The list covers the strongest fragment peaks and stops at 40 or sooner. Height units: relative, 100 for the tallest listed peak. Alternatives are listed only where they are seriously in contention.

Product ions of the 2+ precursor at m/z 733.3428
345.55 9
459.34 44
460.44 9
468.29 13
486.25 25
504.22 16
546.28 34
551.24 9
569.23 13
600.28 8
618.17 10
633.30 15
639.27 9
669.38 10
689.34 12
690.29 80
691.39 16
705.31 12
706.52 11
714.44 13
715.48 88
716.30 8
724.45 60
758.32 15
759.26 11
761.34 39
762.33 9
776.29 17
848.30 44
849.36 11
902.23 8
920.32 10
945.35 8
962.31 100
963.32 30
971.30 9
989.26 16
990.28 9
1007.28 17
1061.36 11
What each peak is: y5 459.34, y6 546.28, y7 633.30, y8 690.29, y8²⁺ 345.55, y9 761.34, y10 848.30, y11 962.31, y12 1061.36, y14²⁺ 639.27, b5 504.22, b6 618.17, b7 705.31, b8 776.29, b10 920.32, b11 1007.28, y11-NH3 945.35, b5-H2O 486.25, b6-H2O 600.28, b8-H2O 758.32, precursor-H2O²⁺ 724.45, y5 M+1 460.44, y8 M+1 691.39, y9 M+1 762.33, y10 M+1 849.36, y11 M+1 963.32
Best match: STDTVNSAGSSPGSAK
Reliability: 0.99
Mods: none | Chemical formula: C57H96N18O27 | Theoretical neutral mass: 1464.6692 Da | Mass error: +1.2 ppm | Bond coverage: 9 of 15 | Protein match: Ras-related protein Rab-32 (BEMITA_LOCUS815, A0A9P0EVQ8) | Position in protein: 4-19 | Species: Bemisia tabaci | Order not shown by the fragments: S1-T2, D3-T4, P12-K16

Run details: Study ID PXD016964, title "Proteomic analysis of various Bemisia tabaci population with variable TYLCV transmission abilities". The sample was sourced from Bemisia tabaci. The sample: material: whole adult insects; medium: cotton seedlings. The peptides result from digestion with trypsin. The mass spectrometer used for acquisition was LTQ Orbitrap Velos. Fragment tolerance: 0.5 m/z.